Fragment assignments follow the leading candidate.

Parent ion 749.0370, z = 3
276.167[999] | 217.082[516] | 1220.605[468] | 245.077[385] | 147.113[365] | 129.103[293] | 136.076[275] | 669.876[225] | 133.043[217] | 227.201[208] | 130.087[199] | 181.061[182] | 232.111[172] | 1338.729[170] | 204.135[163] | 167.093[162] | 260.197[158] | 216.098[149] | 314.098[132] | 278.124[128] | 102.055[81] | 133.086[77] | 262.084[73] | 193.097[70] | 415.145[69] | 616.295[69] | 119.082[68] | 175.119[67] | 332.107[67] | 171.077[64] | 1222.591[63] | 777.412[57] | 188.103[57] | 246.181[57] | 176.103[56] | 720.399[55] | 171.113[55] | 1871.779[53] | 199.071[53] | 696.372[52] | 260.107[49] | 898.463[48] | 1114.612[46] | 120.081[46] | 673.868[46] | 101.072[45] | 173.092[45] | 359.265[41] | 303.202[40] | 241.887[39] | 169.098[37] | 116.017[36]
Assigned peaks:
a2 217.082
b2 245.077
y1 147.113
y1-H2O 129.103
imm. Y 136.076
y12^2 669.876
imm. C(cam) 133.043
y1-NH3 130.087
y12 1338.729
y2 260.197
b3-H2O 314.098
imm. E 102.055
b4-H2O 415.145
b3 332.107
y14^2 777.412
y13^2 720.399
y16-NH3^2 898.463
imm. Q 101.072
y3 359.265
Rank 1: DESTC[+57.0215]VNTPAQGH[+57.0215]YVVAVIK
Estimated probability: 35%
Not ruled out: none in contention
Neutral mass: 2244.089 Da

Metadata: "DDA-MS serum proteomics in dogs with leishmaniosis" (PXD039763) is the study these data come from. Organism of origin: Canis lupus familiaris. Experimental condition: material: serum; extract: SCX elution 100 mM NH4HCO3. Enzyme: trypsin. Measured on Q Exactive.